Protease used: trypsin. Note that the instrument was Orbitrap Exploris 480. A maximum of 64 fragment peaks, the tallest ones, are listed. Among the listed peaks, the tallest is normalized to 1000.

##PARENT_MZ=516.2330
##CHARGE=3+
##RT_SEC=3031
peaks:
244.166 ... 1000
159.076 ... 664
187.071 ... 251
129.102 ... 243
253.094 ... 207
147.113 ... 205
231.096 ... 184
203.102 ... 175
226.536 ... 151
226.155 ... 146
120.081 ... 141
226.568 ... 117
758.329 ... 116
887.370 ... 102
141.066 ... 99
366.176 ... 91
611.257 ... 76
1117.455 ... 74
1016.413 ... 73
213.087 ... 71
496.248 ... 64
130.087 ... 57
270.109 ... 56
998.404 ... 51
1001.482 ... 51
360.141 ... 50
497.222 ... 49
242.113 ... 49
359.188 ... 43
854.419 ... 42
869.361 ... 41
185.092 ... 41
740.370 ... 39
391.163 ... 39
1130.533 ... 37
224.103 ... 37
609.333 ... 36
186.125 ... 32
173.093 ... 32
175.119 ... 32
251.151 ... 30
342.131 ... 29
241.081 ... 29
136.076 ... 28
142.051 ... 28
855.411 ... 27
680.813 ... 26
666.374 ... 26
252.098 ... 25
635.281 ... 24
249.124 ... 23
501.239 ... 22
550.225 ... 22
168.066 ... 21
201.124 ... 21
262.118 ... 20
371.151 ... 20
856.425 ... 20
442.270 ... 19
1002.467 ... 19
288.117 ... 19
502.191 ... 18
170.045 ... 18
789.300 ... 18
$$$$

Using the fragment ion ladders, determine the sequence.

The precursor, m/z 516.2330 with charge state 3+, has neutral mass 1545.677 Da.

y series, reading in from the C-terminus, initial value water plus a proton (19.018):
y1 147.113: +128.095 = K
y2 244.166: +97.053 = P
y3 359.188: +115.022 = D
y4 496.248: +137.060 = H
y5 609.333: +113.085 = L/I
y6 740.370: +131.037 = M
y7 854.419: +114.049 = N
y8 1001.482: +147.063 = F
y9 1130.533: +129.051 = E
Gap from the last y ion to MH+: 416.15 = residues not identified by this step

b ladder (N-terminus first), start = proton (1.007):
b? 187.071: +186.064 = a gap (could be W, or A + D, or E + G, in either order)
b? 288.117: +101.046 = T

From b 288.117, y 1130.533 and the neutral mass: 129.04 = E

So far the sequence reads [186.064 Da]TEEFNMLHDPK, with masses in place of the unread parts. Any L could be I.

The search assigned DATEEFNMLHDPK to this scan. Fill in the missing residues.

The gap of 186.064 is DA, calculated 186.064.
Peptide mass: 1545.677 Da (calculated).

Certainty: 0.99
Labelled peaks: 120.081 immonium F; 129.102 y1-H2O; 130.087 y1-NH3; 147.113 y1; 159.076 a2; 173.093 internal AT; 185.092 internal DP-CO; 187.071 b2; 203.102 internal TE-CO; 213.087 internal DP; 226.155 y2-H2O; 231.096 internal TE; 244.166 y2; 251.151 internal LH; 253.094 internal HD; 262.118 internal FN; 270.109 b3-H2O; 288.117 b3; 359.188 y3; 360.141 internal TEE; 366.176 internal LHD; 496.248 y4; 501.239 y8(2+); 609.333 y5; 680.813 y11(2+); 740.370 y6; 789.300 b7-H2O; 854.419 y7; 1001.482 y8; 1130.533 y9